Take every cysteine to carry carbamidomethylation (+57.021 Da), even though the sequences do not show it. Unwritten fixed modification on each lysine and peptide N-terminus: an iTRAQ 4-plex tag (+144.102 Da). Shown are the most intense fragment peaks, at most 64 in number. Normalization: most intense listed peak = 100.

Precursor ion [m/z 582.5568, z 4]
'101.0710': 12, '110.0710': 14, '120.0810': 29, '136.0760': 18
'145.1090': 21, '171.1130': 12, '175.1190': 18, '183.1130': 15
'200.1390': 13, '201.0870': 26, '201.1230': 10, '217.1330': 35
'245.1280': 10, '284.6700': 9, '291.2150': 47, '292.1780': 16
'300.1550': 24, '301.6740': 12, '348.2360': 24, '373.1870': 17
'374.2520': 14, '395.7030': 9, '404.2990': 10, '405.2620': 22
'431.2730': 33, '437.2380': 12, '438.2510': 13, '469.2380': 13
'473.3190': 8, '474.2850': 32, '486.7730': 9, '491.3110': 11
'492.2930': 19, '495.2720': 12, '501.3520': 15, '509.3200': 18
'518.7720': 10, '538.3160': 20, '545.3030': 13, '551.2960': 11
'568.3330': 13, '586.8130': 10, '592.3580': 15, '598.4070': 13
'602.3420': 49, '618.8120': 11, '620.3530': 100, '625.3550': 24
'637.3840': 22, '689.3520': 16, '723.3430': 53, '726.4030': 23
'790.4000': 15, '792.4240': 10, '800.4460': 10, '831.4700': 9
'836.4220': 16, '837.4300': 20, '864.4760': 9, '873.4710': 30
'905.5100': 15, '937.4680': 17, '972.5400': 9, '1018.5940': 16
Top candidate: FLSQPFQVAEVFTGHM[+15.9949]GK [99%]
Mass error: -1.8 ppm
Intensity explained: 59%
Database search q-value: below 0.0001
Protein: ATP synthase F(1) complex catalytic subunit beta, mitochondrial (Atp5f1b, P56480)
Peaks accounted for: 101.0710 is imm. Q; 110.0710 is imm. H; 120.0810 is imm. F; 145.1090 is intact tag; 291.2150 is y1; 292.1780 is b1; 300.1550 is int VAE; 348.2360 is y2; 373.1870 is int QPF; 395.7030 is y6^2; 405.2620 is b2; 431.2730 is y3-CH4SO; 437.2380 is y7-CH4SO^2; 469.2380 is y7^2; 474.2850 is b3-H2O; 486.7730 is y8-CH4SO^2; 492.2930 is b3; 495.2720 is y3; 518.7720 is y8^2; 568.3330 is y4-CH4SO; 586.8130 is y10-CH4SO^2; 592.3580 is a4; 602.3420 is b4-H2O; 618.8120 is y10^2; 620.3530 is b4; 625.3550 is y5-CH4SO; 689.3520 is y5; 726.4030 is y6-CH4SO; 790.4000 is y6; 864.4760 is b6; 873.4710 is y7-CH4SO; 937.4680 is y7; 972.5400 is y8-CH4SO

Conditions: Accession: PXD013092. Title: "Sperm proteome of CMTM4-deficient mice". Sample source (organism): Mus musculus. Experimental condition: material: sperm; itraq mix: Cmtm4 knockout and wild type. Digestion was done with trypsin. These spectra were measured on Q Exactive.